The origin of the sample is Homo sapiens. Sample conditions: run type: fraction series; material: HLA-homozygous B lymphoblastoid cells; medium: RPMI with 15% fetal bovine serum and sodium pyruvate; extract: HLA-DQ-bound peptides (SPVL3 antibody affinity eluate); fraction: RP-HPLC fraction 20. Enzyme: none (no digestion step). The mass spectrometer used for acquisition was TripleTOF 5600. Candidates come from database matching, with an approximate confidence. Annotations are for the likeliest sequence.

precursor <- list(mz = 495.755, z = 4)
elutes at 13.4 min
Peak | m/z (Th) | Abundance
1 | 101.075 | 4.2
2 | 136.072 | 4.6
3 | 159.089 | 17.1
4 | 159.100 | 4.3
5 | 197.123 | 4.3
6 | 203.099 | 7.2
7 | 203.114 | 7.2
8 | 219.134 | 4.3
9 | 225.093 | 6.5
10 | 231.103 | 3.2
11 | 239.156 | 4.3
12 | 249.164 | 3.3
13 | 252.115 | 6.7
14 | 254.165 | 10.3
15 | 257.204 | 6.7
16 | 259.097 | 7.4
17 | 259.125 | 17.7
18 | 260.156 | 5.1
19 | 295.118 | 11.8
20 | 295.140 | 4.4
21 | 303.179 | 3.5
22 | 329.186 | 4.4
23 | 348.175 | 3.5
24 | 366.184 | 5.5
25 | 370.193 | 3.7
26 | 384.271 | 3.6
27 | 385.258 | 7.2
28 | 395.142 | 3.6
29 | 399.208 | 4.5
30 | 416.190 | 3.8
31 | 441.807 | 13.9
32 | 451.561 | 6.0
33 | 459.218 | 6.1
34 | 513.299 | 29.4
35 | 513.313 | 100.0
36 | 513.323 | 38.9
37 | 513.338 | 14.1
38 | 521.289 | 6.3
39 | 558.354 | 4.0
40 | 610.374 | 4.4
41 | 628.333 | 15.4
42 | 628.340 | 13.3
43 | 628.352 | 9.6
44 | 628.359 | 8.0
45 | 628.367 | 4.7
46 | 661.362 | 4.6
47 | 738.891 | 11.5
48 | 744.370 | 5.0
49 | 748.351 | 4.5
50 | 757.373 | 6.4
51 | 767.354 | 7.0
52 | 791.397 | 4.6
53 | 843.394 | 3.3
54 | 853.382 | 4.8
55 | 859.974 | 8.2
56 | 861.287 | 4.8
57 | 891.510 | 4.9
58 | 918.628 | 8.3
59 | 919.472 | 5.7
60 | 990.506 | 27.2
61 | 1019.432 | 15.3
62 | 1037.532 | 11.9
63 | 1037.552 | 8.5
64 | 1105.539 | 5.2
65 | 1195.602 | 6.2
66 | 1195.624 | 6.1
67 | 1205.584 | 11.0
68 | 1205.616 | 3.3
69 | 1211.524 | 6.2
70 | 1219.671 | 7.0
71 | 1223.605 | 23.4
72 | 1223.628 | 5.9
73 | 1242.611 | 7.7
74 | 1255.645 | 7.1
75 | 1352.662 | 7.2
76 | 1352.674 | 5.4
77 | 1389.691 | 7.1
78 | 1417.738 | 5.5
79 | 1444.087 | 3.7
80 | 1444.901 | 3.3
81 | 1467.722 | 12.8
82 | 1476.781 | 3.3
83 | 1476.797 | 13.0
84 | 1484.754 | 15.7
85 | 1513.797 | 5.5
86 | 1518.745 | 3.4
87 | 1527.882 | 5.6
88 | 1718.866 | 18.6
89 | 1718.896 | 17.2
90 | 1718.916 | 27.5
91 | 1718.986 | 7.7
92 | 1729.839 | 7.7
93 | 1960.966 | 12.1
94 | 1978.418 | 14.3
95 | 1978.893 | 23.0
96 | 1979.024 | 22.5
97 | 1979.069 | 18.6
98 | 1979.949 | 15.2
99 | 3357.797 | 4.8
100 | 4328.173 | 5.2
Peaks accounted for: 513.313 (y4), 159.089 (imm. W), 628.340 (y5), 1037.532 (b9), 1352.662 (b11), 757.373 (y6), 1195.624 (a10), 451.561 (b11^3), 1223.628 (b10), 366.184 (b3), 260.156 (y2), 791.397 (b7-NH3), 370.193 (y6-H2O^2), 348.175 (b6^2), 1205.616 (b10-H2O)
Proposed sequence: IDHNSKITQWEDPRLQ
Confidence: 0.90
Could also be: none in contention
PTMs: none; Formula: C86H134N26O28; Calculated mass: 1978.9861 Da; Intensity explained: 20%; Bonds covered: 7 of 15; Protein's organism: Homo sapiens; Order not shown by the fragments: I1-H3, N4-K6, I7-Q9, P13-R14, L15-Q16